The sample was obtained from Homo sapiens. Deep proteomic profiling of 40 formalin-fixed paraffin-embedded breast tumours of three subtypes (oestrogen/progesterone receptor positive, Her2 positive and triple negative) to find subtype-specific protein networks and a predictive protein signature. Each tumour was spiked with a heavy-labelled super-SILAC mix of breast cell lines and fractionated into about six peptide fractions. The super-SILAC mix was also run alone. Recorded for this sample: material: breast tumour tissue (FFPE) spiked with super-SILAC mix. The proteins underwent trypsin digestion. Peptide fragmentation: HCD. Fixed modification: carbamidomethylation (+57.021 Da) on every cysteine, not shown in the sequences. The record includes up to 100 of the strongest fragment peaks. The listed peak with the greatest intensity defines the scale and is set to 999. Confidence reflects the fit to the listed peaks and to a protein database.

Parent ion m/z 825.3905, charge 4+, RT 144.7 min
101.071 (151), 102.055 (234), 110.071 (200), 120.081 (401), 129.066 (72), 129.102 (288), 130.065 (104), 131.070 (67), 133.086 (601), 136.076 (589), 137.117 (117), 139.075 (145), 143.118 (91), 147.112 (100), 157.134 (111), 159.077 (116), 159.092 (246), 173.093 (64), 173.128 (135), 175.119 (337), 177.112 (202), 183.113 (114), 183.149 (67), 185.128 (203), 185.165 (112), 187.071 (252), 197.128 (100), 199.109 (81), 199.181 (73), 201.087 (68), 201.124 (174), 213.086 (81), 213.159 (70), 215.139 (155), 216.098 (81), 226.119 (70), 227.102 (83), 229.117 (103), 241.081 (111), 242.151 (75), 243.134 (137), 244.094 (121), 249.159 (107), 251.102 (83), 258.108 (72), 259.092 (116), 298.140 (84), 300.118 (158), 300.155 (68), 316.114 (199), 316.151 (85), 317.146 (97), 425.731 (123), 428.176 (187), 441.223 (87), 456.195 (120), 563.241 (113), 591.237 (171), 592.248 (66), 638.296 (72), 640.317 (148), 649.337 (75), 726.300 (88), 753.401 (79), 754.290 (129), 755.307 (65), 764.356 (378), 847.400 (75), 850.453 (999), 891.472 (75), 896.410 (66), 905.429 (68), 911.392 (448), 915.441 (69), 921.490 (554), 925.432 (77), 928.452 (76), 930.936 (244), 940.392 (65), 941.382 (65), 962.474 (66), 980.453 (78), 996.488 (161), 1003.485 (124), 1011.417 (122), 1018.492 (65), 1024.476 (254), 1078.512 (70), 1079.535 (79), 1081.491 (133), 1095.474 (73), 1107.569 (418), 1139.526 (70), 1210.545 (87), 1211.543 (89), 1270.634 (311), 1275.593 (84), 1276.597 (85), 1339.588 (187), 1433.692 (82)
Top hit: LRSYEDM(ox)IGEEVPSDQYYWAPLAQHER - very strong, 99%
Molecular formula: C146H212N38O48S | Calculated monoisotopic mass: 3297.5037 Da | Backbone bonds with an ion: 17 of 26 | Organism: Homo sapiens | Measured neutral mass: 3297.533 Da
Peaks accounted for: 101.071 imm Q; 102.055 imm E; 110.071 imm H; 136.076 imm Y; 157.134 int LA-CO; 159.077 int GE-CO; 159.092 imm W; 175.119 y1; 185.128 int LA; 187.071 int GE; 197.128 int VP; 201.124 int EV-CO; 216.098 int DQ-CO; 229.117 int EV; 241.081 int EE-H2O; 244.094 int DQ; 251.102 int SY; 259.092 int EE; 300.118 int PSD; 300.155 int IGE; 316.114 int GEE; 425.731 y7^2; 428.176 int PSDQ; 441.223 y3; 456.195 b7^2; 591.237 int PSDQY; 640.317 y5; 649.337 b5; 753.401 y6; 764.356 b6; 847.400 b7-CH4SO; 850.453 y7; 911.392 b7; 921.490 y8; 930.936 y15^2; 996.488 a8; 1024.476 b8; 1081.491 b9; 1107.569 y9; 1210.545 b10; 1211.543 b10 13C; 1270.634 y10; 1275.593 b11-CH4SO; 1276.597 b11-CH4SO 13C; 1339.588 b11; 1433.692 y11